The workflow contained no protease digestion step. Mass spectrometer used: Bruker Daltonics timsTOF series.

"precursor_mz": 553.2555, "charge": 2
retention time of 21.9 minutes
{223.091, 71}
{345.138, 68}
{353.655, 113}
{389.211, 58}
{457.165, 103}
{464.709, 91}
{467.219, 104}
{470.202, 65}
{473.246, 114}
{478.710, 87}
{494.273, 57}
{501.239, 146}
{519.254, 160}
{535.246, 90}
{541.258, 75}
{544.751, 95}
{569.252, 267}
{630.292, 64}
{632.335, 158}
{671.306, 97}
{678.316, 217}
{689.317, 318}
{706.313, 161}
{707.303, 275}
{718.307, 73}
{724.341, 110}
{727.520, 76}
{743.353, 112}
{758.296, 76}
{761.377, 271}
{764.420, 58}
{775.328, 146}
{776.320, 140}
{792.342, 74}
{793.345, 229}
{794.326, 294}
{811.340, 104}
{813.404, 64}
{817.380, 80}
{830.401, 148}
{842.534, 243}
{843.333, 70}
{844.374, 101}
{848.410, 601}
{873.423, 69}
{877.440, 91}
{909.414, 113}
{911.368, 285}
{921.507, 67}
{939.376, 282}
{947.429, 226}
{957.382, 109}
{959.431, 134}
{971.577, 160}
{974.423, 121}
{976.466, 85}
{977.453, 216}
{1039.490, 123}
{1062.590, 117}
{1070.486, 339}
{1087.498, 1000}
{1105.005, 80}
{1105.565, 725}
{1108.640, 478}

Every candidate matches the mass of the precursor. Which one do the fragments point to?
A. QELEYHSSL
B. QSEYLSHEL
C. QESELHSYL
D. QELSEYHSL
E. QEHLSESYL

Final answer: C, QESELHSYL.

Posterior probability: 99%
Labelled peaks: y4 519.254 | y5 632.335 | y6 761.377 | y7 848.410 | y8 977.453 | b3 345.138 | b8 974.423 | y4-H2O 501.239 | y7-H2O 830.401 | y8-H2O 959.431 | b5-H2O 569.252 | b6-H2O 706.313 | b6-NH3 707.303 | b6-H2O²⁺ 353.655 | b7-H2O 793.345 | b7-NH3 794.326 | b8-NH3 957.382 | b8-H2O²⁺ 478.710 | precursor-NH3²⁺ 544.751 | internal-SELH 467.219